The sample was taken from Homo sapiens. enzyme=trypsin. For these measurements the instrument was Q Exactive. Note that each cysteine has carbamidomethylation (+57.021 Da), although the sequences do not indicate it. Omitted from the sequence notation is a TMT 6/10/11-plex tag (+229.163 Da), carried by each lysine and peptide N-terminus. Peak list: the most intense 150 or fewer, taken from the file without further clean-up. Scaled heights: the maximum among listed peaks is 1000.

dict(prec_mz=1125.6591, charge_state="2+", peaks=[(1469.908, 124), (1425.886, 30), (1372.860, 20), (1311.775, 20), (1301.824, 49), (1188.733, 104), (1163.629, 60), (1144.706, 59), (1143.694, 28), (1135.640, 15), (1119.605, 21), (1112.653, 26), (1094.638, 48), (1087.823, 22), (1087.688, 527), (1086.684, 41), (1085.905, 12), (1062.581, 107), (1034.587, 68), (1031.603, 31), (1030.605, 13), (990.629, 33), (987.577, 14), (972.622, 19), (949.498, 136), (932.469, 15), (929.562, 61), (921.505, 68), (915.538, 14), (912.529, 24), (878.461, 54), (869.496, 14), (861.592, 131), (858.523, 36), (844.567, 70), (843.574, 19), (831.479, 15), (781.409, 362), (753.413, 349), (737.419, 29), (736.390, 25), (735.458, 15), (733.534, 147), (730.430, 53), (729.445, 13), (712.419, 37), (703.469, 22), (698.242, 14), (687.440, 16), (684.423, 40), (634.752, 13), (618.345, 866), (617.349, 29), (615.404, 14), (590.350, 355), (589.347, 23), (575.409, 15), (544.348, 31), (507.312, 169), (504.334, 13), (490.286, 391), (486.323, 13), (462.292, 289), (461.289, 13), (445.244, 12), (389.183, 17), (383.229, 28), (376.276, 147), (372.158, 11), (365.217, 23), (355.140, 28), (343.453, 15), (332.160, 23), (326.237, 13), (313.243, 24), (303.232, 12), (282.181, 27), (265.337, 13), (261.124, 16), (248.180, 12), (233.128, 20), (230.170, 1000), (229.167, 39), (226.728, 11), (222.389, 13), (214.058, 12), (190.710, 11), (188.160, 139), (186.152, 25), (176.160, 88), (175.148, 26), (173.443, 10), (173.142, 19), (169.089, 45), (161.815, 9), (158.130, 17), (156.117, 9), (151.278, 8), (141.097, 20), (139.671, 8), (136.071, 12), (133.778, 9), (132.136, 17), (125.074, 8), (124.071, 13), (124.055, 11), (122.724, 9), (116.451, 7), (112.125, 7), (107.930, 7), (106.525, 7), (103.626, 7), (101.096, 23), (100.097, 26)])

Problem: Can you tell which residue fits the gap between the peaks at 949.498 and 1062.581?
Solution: The gap comes to 113.083. The residue that fits is leucine or isoleucine (L/I), residue mass 113.084.

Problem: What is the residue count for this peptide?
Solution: 13 residues long.

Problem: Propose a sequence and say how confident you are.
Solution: PYQYPALTPEQKK
Estimated probability: 0.99

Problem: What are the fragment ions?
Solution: 230.170 [whole tag]; 618.345 [b3]; 1087.688 [y5]; 490.286 [b2]; 781.409 [b4]; 590.350 [a3]; 753.413 [a4]; 462.292 [a2]; 376.276 [y1]; 733.534 [y2]; 949.498 [b6]; 861.592 [y3]; 1469.908 [y9]; 1062.581 [b7]; 1188.733 [y6]; 844.567 [y3-NH3]; 921.505 [a6]; 1034.587 [a7]; 1163.629 [b8]; 878.461 [b5]; 1301.824 [y7]; 712.419 [internal PEQK]; 990.629 [y4]; 383.229 [internal PALT]; 282.181 [internal PAL]; 332.160 [internal YPA]; 233.128 [internal YP-CO]; 1372.860 [y8]; 972.622 [y4-H2O]; 389.183 [internal QYP]; 261.124 [internal YP]; 1135.640 [a8]; 735.458 [y9^2]; 932.469 [b6-NH3]; 486.323 [internal QK]; 445.244 [internal YPAL]

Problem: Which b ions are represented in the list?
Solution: b2, b3, b4, b5, b6, b7 and b8.

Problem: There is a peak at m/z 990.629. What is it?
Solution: The peak at m/z 990.629 is the ion y4, which here means the last 4 residues (EQKK), charge 1+.

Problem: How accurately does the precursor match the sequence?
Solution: +0.4 ppm, based on a calculated m/z of 1125.6587.